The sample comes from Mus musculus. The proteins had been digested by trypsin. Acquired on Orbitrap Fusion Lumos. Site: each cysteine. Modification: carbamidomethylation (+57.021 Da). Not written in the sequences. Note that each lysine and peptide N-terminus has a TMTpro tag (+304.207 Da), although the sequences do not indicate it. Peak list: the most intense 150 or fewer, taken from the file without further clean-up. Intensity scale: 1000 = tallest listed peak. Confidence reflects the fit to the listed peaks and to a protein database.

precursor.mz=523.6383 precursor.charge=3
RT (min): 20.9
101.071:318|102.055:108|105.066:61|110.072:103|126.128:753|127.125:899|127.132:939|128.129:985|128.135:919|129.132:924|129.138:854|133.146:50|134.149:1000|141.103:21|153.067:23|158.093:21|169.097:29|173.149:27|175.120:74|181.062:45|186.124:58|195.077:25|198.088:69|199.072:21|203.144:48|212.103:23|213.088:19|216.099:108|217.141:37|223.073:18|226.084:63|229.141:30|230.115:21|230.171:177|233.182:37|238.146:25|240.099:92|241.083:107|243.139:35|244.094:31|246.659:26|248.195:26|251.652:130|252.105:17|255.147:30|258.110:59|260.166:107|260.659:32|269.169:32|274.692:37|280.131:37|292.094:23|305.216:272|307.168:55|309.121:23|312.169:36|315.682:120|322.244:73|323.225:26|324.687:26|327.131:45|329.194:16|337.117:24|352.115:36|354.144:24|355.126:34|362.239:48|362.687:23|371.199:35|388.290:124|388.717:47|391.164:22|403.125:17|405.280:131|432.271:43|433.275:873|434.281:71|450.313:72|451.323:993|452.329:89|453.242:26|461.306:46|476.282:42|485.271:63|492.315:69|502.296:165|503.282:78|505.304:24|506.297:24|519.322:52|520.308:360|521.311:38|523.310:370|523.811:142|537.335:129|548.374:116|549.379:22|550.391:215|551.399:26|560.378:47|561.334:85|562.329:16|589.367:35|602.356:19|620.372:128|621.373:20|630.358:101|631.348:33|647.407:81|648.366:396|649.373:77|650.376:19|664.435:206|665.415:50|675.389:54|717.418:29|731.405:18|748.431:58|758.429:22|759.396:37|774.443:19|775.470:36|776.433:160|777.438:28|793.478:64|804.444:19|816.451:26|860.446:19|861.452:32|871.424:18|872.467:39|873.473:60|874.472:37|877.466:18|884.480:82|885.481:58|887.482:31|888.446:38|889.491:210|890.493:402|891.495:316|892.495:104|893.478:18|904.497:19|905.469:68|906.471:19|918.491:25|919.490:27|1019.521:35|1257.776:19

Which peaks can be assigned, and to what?
451.323 y1
550.391 y2
664.435 y3
793.478 y4
433.275 b1
520.308 b2
648.366 b3
776.433 b4
905.469 b5
1019.521 b6
647.407 y3-NH3
775.470 y4-H2O
502.296 b2-H2O
503.282 b2-NH3
630.358 b3-H2O
759.396 b4-NH3
888.446 b5-NH3
405.280 a1
492.315 a2
620.372 a3
748.431 a4
198.088 SQ-H2O internal
216.099 SQ internal
226.084 EN-H2O internal
230.115 QE-CO internal
240.099 QE-H2O internal
244.094 EN internal
258.110 QE internal
101.071 Imm-Q
102.055 Imm-E
305.216 cleaved tag
126.128 reporter
127.125 reporter
127.132 reporter
128.129 reporter
128.135 reporter
129.132 reporter
129.138 reporter
133.146 reporter
134.149 reporter
434.281 b1 iso1
452.329 y1 iso1
521.311 b2 iso1
551.399 y2 iso1
621.373 a3 iso1
649.373 b3 iso1
650.376 b3 iso2
777.438 b4 iso1
906.471 b5 iso1

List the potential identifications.
QSQQENVK (confidence 0.99)

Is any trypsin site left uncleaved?
Zero missed sites.

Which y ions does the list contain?
y1, y2, y3 and y4.

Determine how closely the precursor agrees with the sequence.
The error is +7.4 ppm, given a calculated m/z of 523.6344.

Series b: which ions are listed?
b1, b2, b3, b4, b5 and b6.